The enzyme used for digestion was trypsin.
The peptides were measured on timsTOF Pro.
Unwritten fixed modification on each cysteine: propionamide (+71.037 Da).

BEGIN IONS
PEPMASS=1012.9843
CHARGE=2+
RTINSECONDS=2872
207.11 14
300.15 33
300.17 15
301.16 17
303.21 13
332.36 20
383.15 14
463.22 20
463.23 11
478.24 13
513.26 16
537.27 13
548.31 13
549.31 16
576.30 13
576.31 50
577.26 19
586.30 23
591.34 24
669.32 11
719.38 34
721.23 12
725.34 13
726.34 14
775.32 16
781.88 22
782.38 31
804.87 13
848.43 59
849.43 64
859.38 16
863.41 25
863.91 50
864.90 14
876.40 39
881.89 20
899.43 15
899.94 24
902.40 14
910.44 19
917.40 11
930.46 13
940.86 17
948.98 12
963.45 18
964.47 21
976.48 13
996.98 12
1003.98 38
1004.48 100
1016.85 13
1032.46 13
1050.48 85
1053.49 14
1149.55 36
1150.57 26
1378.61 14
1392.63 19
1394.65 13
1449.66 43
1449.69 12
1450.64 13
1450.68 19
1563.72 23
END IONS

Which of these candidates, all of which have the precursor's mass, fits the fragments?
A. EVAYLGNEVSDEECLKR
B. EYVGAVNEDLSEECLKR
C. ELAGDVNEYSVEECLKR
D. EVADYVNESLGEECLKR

EVAYLGNEVSDEECLKR (A). Counting the matched b and y ions gives 15 for A, 3 for B, 3 for C and 5 for D.

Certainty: 99%
Annotated peaks:
* 300.15 = b3
* 303.21 = y2
* 463.22 = b4
* 576.30 = b5
* 719.38 = y5
* 725.34 = y12 2+
* 781.88 = y13 2+
* 782.38 = y13 2+ 13C
* 848.43 = y6
* 849.43 = y6 13C
* 859.38 = b8-NH3
* 863.41 = y14 2+
* 863.91 = y14 2+ 13C
* 876.40 = b8
* 917.40 = b16-NH3 2+
* 963.45 = y7
* 1003.98 = p-H2O 2+
* 1004.48 = p-NH3 2+
* 1032.46 = y8-H2O
* 1050.48 = y8
* 1149.55 = y9
* 1392.63 = y11
* 1449.66 = y12